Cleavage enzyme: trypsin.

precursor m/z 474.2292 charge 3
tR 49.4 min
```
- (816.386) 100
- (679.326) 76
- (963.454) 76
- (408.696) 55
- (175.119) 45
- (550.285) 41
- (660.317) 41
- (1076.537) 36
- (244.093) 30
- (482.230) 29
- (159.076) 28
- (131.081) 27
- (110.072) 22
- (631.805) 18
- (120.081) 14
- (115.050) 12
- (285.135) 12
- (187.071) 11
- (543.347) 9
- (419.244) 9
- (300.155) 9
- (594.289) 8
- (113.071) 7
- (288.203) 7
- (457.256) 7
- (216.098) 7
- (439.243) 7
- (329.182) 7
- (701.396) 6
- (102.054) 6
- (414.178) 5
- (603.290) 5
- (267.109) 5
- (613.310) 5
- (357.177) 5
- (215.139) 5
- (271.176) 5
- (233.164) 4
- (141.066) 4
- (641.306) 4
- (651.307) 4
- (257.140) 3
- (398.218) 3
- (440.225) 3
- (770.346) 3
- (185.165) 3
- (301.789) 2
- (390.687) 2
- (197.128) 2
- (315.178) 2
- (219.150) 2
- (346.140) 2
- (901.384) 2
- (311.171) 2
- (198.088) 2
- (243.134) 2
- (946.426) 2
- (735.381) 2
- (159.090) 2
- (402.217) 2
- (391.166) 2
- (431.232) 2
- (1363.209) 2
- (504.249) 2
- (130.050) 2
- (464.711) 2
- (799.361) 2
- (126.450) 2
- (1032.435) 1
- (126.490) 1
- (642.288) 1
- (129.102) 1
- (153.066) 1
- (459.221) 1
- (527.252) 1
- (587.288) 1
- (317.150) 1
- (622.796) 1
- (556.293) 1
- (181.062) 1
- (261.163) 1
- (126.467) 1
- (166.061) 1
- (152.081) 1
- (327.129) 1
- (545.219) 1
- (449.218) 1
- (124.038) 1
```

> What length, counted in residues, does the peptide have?
Residues: 12.

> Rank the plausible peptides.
{"TGGEIFHEMMLR": 0.99}

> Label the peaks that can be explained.
175.119 y1, 288.203 y2, 419.244 y3, 550.285 y4, 679.326 y5, 816.386 y6, 408.696 y6(2+), 963.454 y7, 482.230 y7(2+), 1076.537 y8, 603.290 y9(2+), 631.805 y10(2+), 660.317 y11(2+), 159.076 b2, 216.098 b3, 271.176 y2-NH3, 402.217 y3-NH3, 799.361 y6-NH3, 946.426 y7-NH3, 594.289 y9-H2O(2+), 622.796 y10-H2O(2+), 651.307 y11-H2O(2+), 141.066 b2-H2O, 198.088 b3-H2O, 327.129 b4-H2O, 587.288 b6-H2O, 131.081 a2, 115.050 internal-GG, 187.071 internal-GE, 215.139 internal-EI-CO, 243.134 internal-EI, 244.093 internal-GGE, 257.140 internal-FH-CO, 267.109 internal-HE, 285.135 internal-FH, 300.155 internal-GEI, 357.177 internal-GGEI, 398.218 internal-IFH, 414.178 internal-FHE, 545.219 internal-FHEM, 102.054 E immonium, 110.072 H immonium, 120.081 F immonium